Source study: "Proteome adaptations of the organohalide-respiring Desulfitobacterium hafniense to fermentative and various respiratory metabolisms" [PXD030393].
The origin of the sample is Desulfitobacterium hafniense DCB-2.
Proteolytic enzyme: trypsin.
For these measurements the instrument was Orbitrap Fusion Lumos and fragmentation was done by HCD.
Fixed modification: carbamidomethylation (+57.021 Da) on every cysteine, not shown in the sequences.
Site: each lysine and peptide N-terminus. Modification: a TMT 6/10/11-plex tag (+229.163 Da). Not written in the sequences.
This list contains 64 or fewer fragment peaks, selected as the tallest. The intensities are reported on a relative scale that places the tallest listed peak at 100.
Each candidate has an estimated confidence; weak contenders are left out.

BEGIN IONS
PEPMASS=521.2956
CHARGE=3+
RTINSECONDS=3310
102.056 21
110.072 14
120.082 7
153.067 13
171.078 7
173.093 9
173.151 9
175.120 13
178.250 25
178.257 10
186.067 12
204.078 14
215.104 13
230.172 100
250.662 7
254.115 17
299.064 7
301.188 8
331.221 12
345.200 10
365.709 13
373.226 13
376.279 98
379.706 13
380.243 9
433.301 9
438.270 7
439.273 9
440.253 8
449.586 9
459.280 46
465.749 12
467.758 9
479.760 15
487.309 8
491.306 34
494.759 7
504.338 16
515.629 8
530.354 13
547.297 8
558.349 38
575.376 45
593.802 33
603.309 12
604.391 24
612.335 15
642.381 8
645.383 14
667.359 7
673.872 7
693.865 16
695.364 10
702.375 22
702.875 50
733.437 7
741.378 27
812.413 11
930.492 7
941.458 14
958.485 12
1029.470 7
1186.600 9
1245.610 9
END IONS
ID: NREEAELDK
Assignment confidence: 0.99
PTMs: only the fixed ones
Bond coverage: 6 of 8
Measured neutral mass: 1560.865 Da
Peak assignments: 230.172 = cleaved tag; 376.279 = y1; 491.306 = y2; 593.802 = b8^2; 741.378 = b4-NH3; 604.391 = y3; 102.056 = E immonium; 612.335 = b3-NH3; 941.458 = b6-NH3; 379.706 = b4^2; 958.485 = b6; 812.413 = b5-NH3; 1186.600 = b8; 733.437 = y4; 250.662 = b2^2; 930.492 = a6